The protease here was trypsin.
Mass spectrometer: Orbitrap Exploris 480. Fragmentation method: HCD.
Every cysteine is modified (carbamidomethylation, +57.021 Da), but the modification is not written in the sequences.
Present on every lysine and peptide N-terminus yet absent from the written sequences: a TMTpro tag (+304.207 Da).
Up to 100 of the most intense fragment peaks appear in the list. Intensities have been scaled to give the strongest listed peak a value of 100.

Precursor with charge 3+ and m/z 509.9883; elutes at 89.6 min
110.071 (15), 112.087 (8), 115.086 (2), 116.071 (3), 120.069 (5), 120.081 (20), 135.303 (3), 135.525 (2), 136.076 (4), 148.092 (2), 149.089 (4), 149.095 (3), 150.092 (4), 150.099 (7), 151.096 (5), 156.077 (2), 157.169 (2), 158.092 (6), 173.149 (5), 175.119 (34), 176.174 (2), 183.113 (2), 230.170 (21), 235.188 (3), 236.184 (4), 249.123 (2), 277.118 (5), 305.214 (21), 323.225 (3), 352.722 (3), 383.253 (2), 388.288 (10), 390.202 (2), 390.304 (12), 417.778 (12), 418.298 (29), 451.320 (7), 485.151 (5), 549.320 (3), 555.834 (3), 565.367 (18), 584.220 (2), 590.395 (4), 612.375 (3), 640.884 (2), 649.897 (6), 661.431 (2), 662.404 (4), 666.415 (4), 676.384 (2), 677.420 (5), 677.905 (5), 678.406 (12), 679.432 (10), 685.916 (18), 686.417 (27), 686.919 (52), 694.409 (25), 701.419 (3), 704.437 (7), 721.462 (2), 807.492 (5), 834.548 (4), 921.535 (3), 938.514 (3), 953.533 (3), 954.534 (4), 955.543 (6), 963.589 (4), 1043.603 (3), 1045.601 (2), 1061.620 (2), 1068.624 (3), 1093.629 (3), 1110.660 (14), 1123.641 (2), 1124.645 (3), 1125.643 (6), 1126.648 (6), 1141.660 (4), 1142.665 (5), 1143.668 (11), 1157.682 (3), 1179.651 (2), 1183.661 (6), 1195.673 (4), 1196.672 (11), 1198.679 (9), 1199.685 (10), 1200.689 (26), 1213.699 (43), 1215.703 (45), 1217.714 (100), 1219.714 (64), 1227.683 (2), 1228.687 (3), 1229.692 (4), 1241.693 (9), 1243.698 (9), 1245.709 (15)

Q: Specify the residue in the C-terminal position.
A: Arginine, written R.

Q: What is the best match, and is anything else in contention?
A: IFELNKR, probability 99%

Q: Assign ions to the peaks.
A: 175.119 = y1, 721.462 = y3, 834.548 = y4, 417.778 = y4^2+, 963.589 = y5, 1110.660 = y6, 555.834 = y6^2+, 418.298 = b1, 565.367 = b2, 694.409 = b3, 807.492 = b4, 921.535 = b5, 677.420 = b6^2+, 158.092 = y1-NH3, 590.395 = y2-NH3, 704.437 = y3-NH3, 352.722 = y3-NH3^2+, 1093.629 = y6-NH3, 390.304 = a1, 666.415 = a3, 390.202 = int. FEL, 112.087 = imm(R-NH3), 120.081 = imm(F), 305.214 = cleaved tag